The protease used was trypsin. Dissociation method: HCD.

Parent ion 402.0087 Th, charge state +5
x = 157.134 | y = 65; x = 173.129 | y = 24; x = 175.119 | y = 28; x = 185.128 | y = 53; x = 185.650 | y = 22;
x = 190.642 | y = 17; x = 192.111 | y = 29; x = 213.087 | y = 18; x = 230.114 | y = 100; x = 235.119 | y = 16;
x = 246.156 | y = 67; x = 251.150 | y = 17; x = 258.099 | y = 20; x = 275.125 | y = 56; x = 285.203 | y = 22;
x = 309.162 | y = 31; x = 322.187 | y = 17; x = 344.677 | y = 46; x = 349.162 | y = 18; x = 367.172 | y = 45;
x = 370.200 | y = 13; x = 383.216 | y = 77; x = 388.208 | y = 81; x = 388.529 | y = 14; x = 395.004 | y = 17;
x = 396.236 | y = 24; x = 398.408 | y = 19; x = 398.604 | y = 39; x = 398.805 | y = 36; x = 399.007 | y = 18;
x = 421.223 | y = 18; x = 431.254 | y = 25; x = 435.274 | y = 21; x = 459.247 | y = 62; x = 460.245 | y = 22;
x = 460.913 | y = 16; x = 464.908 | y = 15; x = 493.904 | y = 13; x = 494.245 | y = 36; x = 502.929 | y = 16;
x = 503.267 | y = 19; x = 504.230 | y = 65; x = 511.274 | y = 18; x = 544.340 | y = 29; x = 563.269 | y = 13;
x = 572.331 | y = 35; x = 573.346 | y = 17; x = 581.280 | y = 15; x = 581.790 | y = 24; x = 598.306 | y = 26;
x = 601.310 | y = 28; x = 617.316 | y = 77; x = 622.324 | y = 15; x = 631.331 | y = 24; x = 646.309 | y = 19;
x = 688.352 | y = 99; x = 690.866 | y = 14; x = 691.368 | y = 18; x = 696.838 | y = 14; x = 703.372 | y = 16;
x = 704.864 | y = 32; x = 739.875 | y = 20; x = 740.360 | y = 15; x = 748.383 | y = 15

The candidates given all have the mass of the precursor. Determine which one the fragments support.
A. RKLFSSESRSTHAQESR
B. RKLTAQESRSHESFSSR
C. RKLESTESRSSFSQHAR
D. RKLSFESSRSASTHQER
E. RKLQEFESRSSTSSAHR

C fits best.

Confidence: 99%
Assignments: 175.119 [y1], 190.642 [b3-18^2+], 192.111 [y3^2+], 246.156 [y2], 285.203 [b2], 383.216 [y3], 398.408 [parent-18^5+], 398.604 [parent-17^5+], 398.805 [parent-17^5+ 13C], 399.007 [parent-17^5+ 13C2], 421.223 [b11^3+], 493.904 [y13^3+], 494.245 [y4-17], 511.274 [y4], 581.280 [y5-17], 581.790 [y10^2+], 598.306 [y5], 617.316 [y16^3+], 622.324 [b11-18^2+], 631.331 [b11^2+], 646.309 [y11^2+], 696.838 [y12^2+], 704.864 [b12^2+], 739.875 [b13-17^2+], 740.360 [y13^2+], 748.383 [b13^2+]